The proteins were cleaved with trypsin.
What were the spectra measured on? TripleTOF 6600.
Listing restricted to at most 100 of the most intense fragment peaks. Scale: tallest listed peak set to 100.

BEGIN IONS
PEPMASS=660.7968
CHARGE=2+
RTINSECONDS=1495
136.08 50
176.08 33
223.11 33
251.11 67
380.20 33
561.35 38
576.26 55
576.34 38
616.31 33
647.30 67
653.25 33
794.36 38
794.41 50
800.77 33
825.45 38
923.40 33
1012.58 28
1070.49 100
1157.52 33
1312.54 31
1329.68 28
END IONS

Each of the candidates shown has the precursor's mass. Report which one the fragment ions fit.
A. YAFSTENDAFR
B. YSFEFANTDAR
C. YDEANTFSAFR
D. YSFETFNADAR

Option B, YSFEFANTDAR. Series b and y, matched ions: 1 for A, 7 for B, 1 for C and 5 for D.

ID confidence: 0.99
Identified fragments: 136.08 = imm. Y, 223.11 = a2+, 251.11 = b2+, 576.26 = y5+, 647.30 = y6+, 794.36 = y7+, 923.40 = y8+, 1070.49 = y9+, 1157.52 = y10+